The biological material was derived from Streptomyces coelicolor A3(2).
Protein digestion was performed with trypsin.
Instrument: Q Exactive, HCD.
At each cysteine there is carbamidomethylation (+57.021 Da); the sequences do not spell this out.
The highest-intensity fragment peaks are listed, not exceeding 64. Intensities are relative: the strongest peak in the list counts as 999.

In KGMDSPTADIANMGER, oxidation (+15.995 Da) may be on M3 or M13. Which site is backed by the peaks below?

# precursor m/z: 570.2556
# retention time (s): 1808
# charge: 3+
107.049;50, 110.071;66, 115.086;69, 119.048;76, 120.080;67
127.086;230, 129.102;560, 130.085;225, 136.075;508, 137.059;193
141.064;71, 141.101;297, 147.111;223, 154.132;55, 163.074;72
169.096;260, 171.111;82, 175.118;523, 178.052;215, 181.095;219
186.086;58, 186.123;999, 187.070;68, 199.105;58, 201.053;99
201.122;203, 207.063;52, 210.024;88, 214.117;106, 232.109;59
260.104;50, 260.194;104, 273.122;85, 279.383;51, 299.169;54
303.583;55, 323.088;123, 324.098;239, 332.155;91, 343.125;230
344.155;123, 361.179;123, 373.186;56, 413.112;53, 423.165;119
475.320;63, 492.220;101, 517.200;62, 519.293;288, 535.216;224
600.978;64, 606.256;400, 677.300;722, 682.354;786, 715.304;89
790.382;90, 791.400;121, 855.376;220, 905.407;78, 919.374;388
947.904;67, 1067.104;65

A fit to y5+ at 606.256, y6+ at 677.300 and b9+ at 919.374 is obtained with M3 and not with M13. M3 is the modified position, so the peptide reads KGM(ox)DSPTADIANMGER.

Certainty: 0.99
Explained peaks:
b2-NH3+ 169.096
y1+ 175.118
y3++ 181.095
b2+ 186.123
internal IAN 299.169
y3-NH3+ 344.155
y3+ 361.179
y4+ 492.220
b5-H2O+ 517.200
b5+ 535.216
y5+ 606.256
y6+ 677.300
b7-H2O+ 715.304
y7+ 790.382
b9-CH4SO+ 855.376
y8+ 905.407
b9+ 919.374